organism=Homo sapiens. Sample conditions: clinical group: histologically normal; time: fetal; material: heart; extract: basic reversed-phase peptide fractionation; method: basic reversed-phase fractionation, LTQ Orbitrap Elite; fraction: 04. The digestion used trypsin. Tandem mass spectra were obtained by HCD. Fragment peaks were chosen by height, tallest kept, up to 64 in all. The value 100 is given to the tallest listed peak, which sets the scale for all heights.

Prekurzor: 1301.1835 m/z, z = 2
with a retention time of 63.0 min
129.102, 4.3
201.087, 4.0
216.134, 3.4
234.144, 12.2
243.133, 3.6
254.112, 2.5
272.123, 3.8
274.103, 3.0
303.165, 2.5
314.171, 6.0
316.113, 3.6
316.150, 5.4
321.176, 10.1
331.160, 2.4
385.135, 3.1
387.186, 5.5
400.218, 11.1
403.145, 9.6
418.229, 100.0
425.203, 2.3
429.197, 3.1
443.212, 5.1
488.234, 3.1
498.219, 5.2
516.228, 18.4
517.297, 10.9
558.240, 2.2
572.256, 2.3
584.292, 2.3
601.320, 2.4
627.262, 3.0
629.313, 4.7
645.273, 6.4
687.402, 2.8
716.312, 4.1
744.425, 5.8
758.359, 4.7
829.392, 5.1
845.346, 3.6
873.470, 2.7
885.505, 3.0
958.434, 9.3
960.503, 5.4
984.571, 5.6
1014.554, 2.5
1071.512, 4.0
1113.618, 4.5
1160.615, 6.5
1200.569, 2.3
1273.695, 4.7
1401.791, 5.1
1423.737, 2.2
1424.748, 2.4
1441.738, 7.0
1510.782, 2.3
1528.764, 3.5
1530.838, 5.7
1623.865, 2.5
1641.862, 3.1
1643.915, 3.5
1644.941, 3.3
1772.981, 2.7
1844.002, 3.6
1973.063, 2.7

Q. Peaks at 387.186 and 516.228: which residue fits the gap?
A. That is a gap of 129.042, so it matches glutamate (E) (residue mass 129.043).

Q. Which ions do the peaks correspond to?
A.
y2	234.144
y3	321.176
y4	418.229
y5	517.297
y7	687.402
y8	744.425
y9	873.470
y10	960.503
y12	1160.615
y13	1273.695
y14	1401.791
y15	1530.838
y16	1643.915
y18	1844.002
b3	316.150
b4	387.186
b5	516.228
b6	629.313
b7	758.359
b8	829.392
b9	958.434
b10	1071.512
b11	1200.569
b13	1441.738
b14	1528.764
b15	1641.862
y1-18	129.102
y2-18	216.134
y3-18	303.165
y4-18	400.218
b5-18	498.219
b13-18	1423.737
a5	488.234
a6	601.320
int. AE	201.087
int. EL	243.133
int. PSS-18	254.112
int. PSS	272.123
int. SDA	274.103
int. AEL	314.171
int. DAE	316.113
int. SDAE	403.145
int. DAEL	429.197
int. AELE	443.212
b13-18 13C	1424.748

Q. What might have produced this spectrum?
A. ISDAELEAELEKLSLSEGGLVPSSK
Certainty: very high, 99%

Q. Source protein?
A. Charged multivesicular body protein 7 (CHMP7, Q8WUX9), residues 416 to 440.